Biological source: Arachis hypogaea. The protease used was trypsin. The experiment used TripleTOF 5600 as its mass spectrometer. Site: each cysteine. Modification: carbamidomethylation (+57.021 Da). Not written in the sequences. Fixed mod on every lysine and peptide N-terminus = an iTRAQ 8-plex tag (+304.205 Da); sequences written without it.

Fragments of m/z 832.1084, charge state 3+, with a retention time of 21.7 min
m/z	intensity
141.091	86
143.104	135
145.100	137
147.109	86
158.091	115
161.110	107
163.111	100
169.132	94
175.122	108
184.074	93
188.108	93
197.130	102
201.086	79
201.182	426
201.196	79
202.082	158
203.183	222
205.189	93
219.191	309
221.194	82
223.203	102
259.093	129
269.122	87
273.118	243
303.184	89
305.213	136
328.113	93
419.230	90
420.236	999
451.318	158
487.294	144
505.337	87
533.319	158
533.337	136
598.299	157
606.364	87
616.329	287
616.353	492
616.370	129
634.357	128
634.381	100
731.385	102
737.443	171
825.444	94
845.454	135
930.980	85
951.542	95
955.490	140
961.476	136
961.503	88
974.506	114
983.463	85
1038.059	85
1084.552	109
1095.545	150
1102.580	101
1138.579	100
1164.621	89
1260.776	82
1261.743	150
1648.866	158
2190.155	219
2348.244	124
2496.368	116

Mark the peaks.
175.122,y1+
487.294,y4+
616.353,y5+
1648.866,y11+
930.980,y13++
1038.059,y15++
420.236,b1+
533.319,b2+
634.381,b3+
961.476,b6+
158.091,y1-NH3+
955.490,y8-H2O+
505.337,a2+
328.113,internal PDD
305.213,tag ion

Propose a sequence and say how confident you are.
#1 DITPDDKQELDEALQR - 0.99

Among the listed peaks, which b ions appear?
b1, b2, b3 and b6.

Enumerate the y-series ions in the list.
y1, y4, y5, y11, y13 and y15.

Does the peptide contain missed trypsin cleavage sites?
The enzyme failed to cut after K7, giving a count of 1.

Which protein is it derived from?
phosphoenolpyruvate carboxylase (Ahy_A07g037253, A0A445CI83), residues 199 to 214 (shared; other genes: 6).